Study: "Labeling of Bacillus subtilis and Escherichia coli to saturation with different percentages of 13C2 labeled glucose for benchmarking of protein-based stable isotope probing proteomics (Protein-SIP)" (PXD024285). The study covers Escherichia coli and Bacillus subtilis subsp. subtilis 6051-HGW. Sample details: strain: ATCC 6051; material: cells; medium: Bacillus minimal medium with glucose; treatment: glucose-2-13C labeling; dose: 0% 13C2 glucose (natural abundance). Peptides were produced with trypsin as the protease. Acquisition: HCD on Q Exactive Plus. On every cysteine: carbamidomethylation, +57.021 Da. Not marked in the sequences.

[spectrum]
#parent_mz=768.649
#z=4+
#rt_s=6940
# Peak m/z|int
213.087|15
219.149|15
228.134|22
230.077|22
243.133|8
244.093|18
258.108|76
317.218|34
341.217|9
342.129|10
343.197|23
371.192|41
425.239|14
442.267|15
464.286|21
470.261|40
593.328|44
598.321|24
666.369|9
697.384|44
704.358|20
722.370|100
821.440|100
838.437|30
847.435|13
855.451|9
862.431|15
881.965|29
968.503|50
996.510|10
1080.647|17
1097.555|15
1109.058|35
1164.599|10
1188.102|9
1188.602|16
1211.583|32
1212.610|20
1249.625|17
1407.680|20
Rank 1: AGEIVQVGTPDEILRNPANEFVEEFIGK (0.99)
Modified residues: none
Formula: C137H215N35O45
Theoretical neutral mass: 3070.5611 Da
Backbone bonds with an ion: 15 of 27
Protein match: Glycine betaine/carnitine/choline transport ATP-binding protein OpuCA (opuCA, O34992)
Neutral mass: 3070.567 Da
Order taken from the database: A1-E3, G8-T9, P10-I13, L14-A18, I26-K28
Ions assigned:
213.087 PD internal
228.134 VQ internal
243.133 EI internal
244.093 NE internal
258.108 b3
317.218 y3
341.217 IVQ internal
342.129 PDE internal
343.197 a4
371.192 b4
442.267 a5
464.286 y4
470.261 b5
593.328 y5
598.321 b6
697.384 b7
704.358 y6-H2O
722.370 y6
821.440 y7
838.437 b9-NH3
855.451 b9
881.965 y15^2
968.503 y8
1097.555 y9
1109.058 y19^2
1188.102 y21^2
1188.602 y21^2+i
1211.583 y10